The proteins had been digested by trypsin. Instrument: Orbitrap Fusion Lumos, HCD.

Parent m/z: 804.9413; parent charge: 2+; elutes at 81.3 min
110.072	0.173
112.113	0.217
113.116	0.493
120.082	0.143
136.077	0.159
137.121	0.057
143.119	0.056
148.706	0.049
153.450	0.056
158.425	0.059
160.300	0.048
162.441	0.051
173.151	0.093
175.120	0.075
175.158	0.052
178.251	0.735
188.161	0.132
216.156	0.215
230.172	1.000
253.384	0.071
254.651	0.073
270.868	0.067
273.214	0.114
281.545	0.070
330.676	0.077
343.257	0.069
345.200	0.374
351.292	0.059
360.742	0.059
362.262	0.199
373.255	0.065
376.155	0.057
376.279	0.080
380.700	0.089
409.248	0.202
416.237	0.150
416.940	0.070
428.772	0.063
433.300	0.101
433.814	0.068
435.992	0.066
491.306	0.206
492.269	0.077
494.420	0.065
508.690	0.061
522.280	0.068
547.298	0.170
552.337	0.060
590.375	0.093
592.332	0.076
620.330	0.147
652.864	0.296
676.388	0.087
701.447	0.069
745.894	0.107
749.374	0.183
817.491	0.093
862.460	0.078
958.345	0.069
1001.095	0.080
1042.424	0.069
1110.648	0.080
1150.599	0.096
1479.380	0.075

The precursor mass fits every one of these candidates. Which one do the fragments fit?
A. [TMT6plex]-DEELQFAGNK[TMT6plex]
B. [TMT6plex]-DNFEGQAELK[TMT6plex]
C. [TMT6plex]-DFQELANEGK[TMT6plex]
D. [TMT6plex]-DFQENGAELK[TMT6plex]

C.

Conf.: secure, 99%
Interpreted peaks: 120.08 -> immonium F, 230.17 -> cleaved tag, 345.20 -> b1, 376.28 -> y1, 433.30 -> y2, 492.27 -> b2, 592.33 -> a3, 620.33 -> b3, 676.39 -> y4, 749.37 -> b4, 862.46 -> b5